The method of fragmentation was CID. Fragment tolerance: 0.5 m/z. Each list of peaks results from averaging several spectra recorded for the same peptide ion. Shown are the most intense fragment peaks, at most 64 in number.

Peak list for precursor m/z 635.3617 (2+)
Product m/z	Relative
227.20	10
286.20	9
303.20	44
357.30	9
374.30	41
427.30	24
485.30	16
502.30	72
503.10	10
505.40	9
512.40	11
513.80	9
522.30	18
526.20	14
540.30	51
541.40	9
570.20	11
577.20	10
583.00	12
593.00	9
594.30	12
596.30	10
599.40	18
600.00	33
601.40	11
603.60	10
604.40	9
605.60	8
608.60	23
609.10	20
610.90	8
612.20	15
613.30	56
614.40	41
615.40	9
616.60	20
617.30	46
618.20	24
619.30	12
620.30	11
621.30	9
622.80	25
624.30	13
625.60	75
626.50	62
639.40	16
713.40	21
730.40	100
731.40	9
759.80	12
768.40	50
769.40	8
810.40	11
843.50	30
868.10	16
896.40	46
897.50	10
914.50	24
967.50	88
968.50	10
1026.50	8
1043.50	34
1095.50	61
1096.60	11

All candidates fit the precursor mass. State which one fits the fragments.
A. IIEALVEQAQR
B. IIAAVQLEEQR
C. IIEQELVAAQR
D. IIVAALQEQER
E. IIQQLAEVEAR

IIEALVEQAQR (A). b and y ions matched: 16 for A, 7 for B, 10 for C, 4 for D and 6 for E.

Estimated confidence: firm
Ion assignments: y2 (303.20); y3 (374.30); y4 (502.30); y6 (730.40); y7 (843.50); y8 (914.50); y9 (1043.50); b2 (227.20); b4 (427.30); b5 (540.30); b6 (639.40); b7 (768.40); b8 (896.40); b9 (967.50); b10 (1095.50); y6-NH3 (713.40); y9-NH3 (1026.50); b5-H2O or y9++ (522.30); y4 isotope (503.10); b5 isotope (541.40); y6 isotope (731.40); b7 isotope (769.40); b9 isotope (968.50); b10 isotope (1096.60)